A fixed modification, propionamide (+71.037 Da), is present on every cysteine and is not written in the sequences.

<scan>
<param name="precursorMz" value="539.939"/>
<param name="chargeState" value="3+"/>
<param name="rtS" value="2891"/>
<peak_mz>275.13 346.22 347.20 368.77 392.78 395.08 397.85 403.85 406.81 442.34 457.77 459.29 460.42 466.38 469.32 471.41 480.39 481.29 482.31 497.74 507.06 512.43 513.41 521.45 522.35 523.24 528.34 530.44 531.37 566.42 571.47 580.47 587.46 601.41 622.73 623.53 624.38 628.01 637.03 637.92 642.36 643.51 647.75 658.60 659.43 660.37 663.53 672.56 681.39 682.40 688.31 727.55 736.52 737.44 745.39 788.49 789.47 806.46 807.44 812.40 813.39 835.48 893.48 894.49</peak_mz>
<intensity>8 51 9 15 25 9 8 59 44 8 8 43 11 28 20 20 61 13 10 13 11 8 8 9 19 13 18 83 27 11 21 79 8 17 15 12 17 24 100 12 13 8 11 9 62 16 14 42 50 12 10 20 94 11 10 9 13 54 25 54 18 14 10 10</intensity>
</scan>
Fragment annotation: 275.13 [y2], 346.22 [y3], 459.29 [y4], 530.44 [y5], 659.43 [y6], 806.46 [y7], 403.85 [y7++], 469.32 [y8++], 497.74 [y9++], 624.38 [b7], 681.39 [b8], 812.40 [b9], 406.81 [b9++], 480.39 [b10++], 580.47 [b12++], 637.03 [b13++], 672.56 [b14++], 736.52 [b15++], 642.36 [y6-NH3], 788.49 [y7-H2O], 789.47 [y7-NH3], 471.41 [b10-H2O++], 571.47 [b12-H2O++], 628.01 [b13-H2O++], 460.42 [y4 13C], 531.37 [y5 13C], 660.37 [y6 13C], 682.40 [b8 13C], 807.44 [y7 13C], 813.39 [b9 13C]
Sequences that fit:
1) THSGVAAGMFEALAQK, probability 0.99
Modifications: none
Elemental formula: C70H112N20O22S
Share of listed intensity explained: 73%
Bond coverage: 9 of 15
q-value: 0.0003
Observed mass: 1616.795 Da

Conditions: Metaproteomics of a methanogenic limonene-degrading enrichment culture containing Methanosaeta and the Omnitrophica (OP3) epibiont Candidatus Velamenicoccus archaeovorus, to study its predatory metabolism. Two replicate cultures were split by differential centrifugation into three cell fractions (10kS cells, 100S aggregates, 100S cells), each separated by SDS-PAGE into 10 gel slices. Recorded for this sample: run type: fraction series; organism: Methanosaeta and Candidatus Velamenicoccus archaeovorus (enrichment culture); material: cells; medium: methanogenic medium with limonene as carbon source; extract: 10 000 S pellet (10kS cells); fraction: gel slice 10. Digest: trypsin. Precursors were fragmented using CID; instrument: LTQ Orbitrap Velos. Fragment masses are of low resolution, good to about 0.5 m/z.